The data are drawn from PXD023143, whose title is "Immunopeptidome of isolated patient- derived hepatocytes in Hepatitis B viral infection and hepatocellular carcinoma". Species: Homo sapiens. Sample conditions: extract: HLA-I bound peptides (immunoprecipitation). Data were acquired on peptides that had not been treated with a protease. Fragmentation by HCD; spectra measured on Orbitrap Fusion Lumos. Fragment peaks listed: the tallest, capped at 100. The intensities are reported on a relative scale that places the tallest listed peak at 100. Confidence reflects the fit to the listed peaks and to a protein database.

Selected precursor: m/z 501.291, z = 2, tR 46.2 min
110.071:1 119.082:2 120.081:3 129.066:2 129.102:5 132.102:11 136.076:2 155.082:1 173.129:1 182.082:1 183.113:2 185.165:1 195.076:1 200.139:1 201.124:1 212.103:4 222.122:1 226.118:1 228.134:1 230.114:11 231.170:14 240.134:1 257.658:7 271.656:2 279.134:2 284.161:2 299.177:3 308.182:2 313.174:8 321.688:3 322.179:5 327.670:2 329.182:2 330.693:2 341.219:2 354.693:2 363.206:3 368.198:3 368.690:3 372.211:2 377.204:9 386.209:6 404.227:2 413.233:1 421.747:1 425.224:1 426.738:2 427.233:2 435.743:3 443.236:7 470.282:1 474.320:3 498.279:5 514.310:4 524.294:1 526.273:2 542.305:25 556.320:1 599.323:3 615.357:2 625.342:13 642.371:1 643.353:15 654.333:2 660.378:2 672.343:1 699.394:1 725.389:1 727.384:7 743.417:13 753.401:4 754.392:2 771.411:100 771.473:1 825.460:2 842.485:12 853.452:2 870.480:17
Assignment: ARNTVTQVL (confidence 98%)
Explained intensity: 76%; Backbone bonds with an ion: 5 of 8; Protein: CTTNBP2 N-terminal-like protein (CTTNBP2NL, Q9P2B4); Organism: Homo sapiens; Order taken from the database: A1-T4
Peak identities: {"y1": 132.102, "y2": 231.170, "b4": 443.236, "b4++": 222.122, "b5": 542.305, "b5++": 271.656, "b6": 643.353, "b6++": 322.179, "b7": 771.411, "b7++": 386.209, "b8": 870.480, "b8++": 435.743, "y3-H2O": 341.219, "b4-H2O": 425.224, "b5-H2O": 524.294, "b6-H2O": 625.342, "b6-H2O++": 313.174, "b7-H2O": 753.401, "b7-NH3": 754.392, "b7-H2O++": 377.204, "b8-NH3": 853.452, "b8-H2O++": 426.738, "b8-NH3++": 427.233, "a5": 514.310, "a6": 615.357, "a7": 743.417, "a8": 842.485, "int. TV-CO": 173.129, "int. TV-H2O": 183.113, "int. QV-CO": 200.139, "int. TV": 201.124, "int. TQ-H2O": 212.103, "int. QV": 228.134, "int. TQ": 230.114, "int. VTQ": 329.182}